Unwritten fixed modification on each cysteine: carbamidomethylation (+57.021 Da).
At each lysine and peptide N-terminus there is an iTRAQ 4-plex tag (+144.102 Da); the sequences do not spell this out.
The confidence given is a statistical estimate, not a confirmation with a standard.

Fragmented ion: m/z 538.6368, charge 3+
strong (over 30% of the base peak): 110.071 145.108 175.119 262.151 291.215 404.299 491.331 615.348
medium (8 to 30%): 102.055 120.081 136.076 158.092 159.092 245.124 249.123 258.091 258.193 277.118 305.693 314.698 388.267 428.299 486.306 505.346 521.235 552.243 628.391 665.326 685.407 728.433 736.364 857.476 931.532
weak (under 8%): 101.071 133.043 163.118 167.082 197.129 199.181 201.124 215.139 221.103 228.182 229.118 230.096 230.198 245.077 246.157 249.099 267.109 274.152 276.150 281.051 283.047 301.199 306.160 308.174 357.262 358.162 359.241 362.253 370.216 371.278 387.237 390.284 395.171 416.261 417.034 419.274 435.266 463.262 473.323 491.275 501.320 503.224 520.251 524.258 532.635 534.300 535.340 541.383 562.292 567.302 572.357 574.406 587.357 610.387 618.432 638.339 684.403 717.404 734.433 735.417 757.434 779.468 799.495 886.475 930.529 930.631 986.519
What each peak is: y1 +K (291.22), y2 +I (404.30), y3 +S (491.33), y4 +H (628.39), y4++ (314.70), y5 +E (757.43), y6 +E (886.48), b1 +I (258.19), b2 +L (371.28), b3 +D (486.31), b4 +E (615.35), b5 +I (728.43), b6 +E (857.48), b7 +E (986.52), b8++ +H (562.29), y3-H2O (473.32), y4-H2O++ (305.69), y5-H2O++ (370.22), y7-H2O++ (491.28), a1 (230.20), a4 (587.36), p-H2O+++ (532.64), int(LDE) (358.16), imm(E) (102.06), imm(H) (110.07), tag ion (145.11)
Interpretation: ILDEIEEHSIK (almost certain)
Theoretical neutral mass: 1612.8916 Da
Mass error: -1.9 ppm
Cleavages seen: 10 of 10
Source protein: Septin-2 (Septin2, P42208)
Taxon: Mus musculus
Observed mass: 1612.889 Da

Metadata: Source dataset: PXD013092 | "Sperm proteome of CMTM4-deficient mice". Origin (species): Mus musculus. The sample: material: sperm; itraq mix: Cmtm4 knockout and wild type. Digested with trypsin. Tandem mass spectra were obtained on Q Exactive.